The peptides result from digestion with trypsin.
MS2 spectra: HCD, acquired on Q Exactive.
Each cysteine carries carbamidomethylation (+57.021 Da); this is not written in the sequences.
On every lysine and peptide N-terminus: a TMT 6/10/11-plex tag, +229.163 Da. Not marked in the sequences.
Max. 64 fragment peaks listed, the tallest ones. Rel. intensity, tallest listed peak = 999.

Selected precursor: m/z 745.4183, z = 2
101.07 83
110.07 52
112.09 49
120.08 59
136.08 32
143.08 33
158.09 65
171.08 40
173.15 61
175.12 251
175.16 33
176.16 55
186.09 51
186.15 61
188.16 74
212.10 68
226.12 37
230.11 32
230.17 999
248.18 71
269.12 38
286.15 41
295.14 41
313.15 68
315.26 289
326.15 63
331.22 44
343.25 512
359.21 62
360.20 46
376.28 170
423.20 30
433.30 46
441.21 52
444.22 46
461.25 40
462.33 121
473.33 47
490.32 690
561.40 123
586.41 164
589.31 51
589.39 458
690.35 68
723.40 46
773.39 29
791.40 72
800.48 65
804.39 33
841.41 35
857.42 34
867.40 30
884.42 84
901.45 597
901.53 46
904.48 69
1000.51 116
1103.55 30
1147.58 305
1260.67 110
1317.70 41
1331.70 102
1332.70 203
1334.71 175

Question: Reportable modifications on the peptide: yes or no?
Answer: Negative.

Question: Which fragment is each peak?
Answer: 175.12 = y1 +R, 360.20 = y3 +GQ, 461.25 = y4 +T, 589.31 = y5 +Q, 690.35 = y6 +T, 804.39 = y7 +N, 901.45 = y8 +P, 1000.51 = y9 +V, 1147.58 = y10 +F, 343.25 = b1 +L, 490.32 = b2 +F, 589.39 = b3 +V, 800.48 = b5 +PN, 901.53 = b6 +T, 158.09 = y1-NH3, 286.15 = y2-NH3, 444.22 = y4-NH3, 884.42 = y8-NH3, 315.26 = a1, 462.33 = a2, 561.40 = a3, 186.09 = internal GQ, 212.10 = internal PN, 230.11 = internal TQ, 295.14 = internal PNT-H2O, 313.15 = internal PNT, 441.21 = internal PNTQ, 101.07 = imm. Q, 112.09 = imm. R-NH3, 120.08 = imm. F, 230.17 = intact tag

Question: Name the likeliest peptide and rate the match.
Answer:
1. LFVPNTQTGQR (99%)